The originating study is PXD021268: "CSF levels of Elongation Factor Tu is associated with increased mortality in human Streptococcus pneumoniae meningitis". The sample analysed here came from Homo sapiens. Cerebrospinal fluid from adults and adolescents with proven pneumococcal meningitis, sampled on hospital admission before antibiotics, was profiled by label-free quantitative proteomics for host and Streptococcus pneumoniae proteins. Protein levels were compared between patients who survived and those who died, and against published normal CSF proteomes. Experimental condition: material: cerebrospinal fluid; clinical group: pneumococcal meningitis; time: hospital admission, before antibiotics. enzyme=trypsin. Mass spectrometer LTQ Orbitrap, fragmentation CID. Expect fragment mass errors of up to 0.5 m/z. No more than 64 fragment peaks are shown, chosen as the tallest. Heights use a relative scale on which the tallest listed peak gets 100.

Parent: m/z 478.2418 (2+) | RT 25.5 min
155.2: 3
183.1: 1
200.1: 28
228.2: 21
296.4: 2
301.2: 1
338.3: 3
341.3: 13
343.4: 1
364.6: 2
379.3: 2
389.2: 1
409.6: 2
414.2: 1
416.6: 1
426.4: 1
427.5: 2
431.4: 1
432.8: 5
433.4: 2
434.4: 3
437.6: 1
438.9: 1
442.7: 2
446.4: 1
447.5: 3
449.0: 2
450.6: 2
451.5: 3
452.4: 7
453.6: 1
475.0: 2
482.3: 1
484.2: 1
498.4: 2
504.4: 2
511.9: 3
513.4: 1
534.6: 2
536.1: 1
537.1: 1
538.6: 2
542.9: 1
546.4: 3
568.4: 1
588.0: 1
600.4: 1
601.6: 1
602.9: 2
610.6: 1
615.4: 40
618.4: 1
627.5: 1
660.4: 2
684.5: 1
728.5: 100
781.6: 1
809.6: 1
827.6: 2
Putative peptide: [Carbamidomethyl]-AVLYNYR
Estimated confidence: 85%
Molecular formula: C44H66N12O12 | Error: -24.3 ppm | Intensity explained: 72% | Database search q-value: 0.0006 | From protein: Complement C3 (C3, P01024) | Protein positions: 849-855 | Protein's organism: Homo sapiens | Order not fixed by the main ion series: A1-V2, Y6-R7
Explained peaks:
338.3 → y2+
452.4 → y3+
615.4 → y4+
728.5 → y5+
228.2 → b2+
341.3 → b3+
434.4 → y3-H2O+
200.1 → a2+